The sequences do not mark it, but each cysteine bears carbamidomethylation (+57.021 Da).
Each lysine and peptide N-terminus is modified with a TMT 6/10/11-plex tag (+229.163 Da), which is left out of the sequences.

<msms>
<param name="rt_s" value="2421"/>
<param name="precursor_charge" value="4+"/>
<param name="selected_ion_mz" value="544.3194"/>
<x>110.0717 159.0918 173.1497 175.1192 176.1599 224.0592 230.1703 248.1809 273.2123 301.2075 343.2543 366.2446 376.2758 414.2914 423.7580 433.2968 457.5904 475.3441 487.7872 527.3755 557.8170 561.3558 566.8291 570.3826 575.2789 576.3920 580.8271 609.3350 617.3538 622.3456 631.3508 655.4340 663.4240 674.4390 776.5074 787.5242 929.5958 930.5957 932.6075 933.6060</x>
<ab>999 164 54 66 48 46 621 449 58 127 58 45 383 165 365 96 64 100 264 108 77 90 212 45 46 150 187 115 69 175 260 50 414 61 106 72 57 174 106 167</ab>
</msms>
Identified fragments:
ion	m/z
y1+ +K	376.2758
y2+ +V	475.3441
y3+ +T	576.3920
y4+ +S	663.4240
y5+ +I	776.5074
b3++ +KGS	366.2446
b4++ +D	423.7580
b5++ +Q	487.7872
b6++ +W	580.8271
b7++ +T	631.3508
b7-H2O++	622.3456
H immonium	110.0717
W immonium	159.0918
intact tag	230.1703
Match: KGSDQWTHISTVK
Certainty: 0.99
Modifications: only the fixed ones
Formula: C89[13C]12H163N22[15N]3O27
Intensity explained: 61%
Order taken from the database: K1-S3

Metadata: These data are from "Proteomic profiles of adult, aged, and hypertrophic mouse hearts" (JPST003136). Sample source (organism): Mus musculus. The study examines how protein isoform usage in the mouse heart changes with age and with isoproterenol-induced pathological hypertrophy, compared with the fetal gene program. Adult and aged mice of both sexes received saline or isoproterenol by osmotic pump for 7 or 14 days. Left ventricle proteomes were multiplexed with TMT 10-plex. Conditions of this sample: strain: C57BL/6J; material: heart left ventricle. Digestion enzyme: trypsin. The measurements used Q Exactive as the mass spectrometer and HCD for fragmentation.